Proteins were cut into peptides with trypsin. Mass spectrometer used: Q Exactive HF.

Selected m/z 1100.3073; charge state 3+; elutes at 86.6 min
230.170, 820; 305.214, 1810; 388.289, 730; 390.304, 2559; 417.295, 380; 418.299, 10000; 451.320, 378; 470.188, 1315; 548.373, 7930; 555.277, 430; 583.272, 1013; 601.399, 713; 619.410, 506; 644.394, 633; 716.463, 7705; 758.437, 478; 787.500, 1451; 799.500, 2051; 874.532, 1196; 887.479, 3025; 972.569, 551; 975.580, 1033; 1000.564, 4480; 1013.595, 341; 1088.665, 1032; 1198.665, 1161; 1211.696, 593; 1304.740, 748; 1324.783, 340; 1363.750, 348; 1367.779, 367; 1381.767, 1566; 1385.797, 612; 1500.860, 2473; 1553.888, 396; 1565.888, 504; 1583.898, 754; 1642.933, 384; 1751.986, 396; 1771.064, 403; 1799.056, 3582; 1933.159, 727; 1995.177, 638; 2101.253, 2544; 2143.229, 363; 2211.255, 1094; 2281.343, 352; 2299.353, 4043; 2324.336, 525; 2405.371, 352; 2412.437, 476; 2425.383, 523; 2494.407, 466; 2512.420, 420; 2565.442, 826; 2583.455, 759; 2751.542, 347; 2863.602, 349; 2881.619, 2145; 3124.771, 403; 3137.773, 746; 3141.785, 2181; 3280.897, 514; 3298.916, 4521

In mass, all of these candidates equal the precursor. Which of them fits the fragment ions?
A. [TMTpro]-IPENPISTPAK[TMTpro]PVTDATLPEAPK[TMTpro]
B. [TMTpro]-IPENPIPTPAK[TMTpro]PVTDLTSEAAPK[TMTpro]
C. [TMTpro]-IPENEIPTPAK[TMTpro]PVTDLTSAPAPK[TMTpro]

Option C.

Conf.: 99%
Labelled peaks:
  305.214 cleaved tag
  390.304 a1
  418.299 b1
  451.320 y1
  470.188 int. PENE
  548.373 y2
  583.272 int. PENEI
  601.399 y3-18
  619.410 y3
  644.394 b3
  716.463 y4
  758.437 b4
  787.500 y5
  799.500 int. PTPAK[TMTpro]
  874.532 y6
  887.479 b5
  972.569 a6
  975.580 y7
  1000.564 b6
  1088.665 y8
  1198.665 b8
  1304.740 y10
  1385.797 y11-18
  1500.860 y12
  1771.064 a11
  1799.056 b11
  1933.159 y13
  1995.177 b13
  2101.253 y15
  2211.255 b15
  2281.343 y17-18
  2299.353 y17
  2324.336 b16
  2412.437 y18
  2425.383 b17
  2494.407 b18-18
  2512.420 b18
  2565.442 b19-18
  2583.455 b19
  2751.542 b21
  2863.602 y22-18
  2881.619 y22
  3298.916 prec